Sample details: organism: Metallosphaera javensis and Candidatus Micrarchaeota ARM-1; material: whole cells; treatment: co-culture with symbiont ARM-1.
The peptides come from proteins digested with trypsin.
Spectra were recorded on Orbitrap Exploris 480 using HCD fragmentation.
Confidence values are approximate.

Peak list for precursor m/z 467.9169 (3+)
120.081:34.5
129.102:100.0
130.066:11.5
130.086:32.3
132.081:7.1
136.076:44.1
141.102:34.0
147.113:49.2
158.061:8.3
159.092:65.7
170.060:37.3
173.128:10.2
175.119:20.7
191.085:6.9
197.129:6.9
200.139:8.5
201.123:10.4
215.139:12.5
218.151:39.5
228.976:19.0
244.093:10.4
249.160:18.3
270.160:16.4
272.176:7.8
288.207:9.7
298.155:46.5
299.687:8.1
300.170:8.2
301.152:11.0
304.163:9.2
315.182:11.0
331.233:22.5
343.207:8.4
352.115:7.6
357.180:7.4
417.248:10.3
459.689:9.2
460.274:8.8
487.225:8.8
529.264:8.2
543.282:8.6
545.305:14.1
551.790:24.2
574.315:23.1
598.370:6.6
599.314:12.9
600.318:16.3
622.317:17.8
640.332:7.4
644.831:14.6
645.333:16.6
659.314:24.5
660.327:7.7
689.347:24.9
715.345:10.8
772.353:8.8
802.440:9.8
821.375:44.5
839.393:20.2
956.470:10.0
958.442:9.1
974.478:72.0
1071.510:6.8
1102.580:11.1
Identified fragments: 147.11 y(1), 218.15 y(2), 331.23 y(3), 460.27 y(4), 574.32 y(5), 689.35 y(6), 802.44 y(7), 974.48 y(9), 1102.58 y(10), 551.79 y(10)^2+, 644.83 y(11)^2+, 300.17 b(2), 600.32 b(5), 1071.51 b(9), 129.10 y(1)-H2O, 130.09 y(1)-NH3, 200.14 y(2)-H2O, 201.12 y(2)-NH3, 956.47 y(9)-H2O, 543.28 y(10)-NH3^2+, 272.18 a(2), 301.15 KGD internal, 357.18 NEL internal, 159.09 Imm-W, 645.33 y(11)^2+ 13C
Sequence: IWKGDLDNELAK
Confidence in the match: 99%
Mods: none
Elemental formula: C63H100N16O20
Calculated mass: 1400.7300 Da
Matched intensity: 50%
Backbone bonds with an ion: 10 of 11
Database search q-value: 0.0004
Stretches of unproven order: G4-D5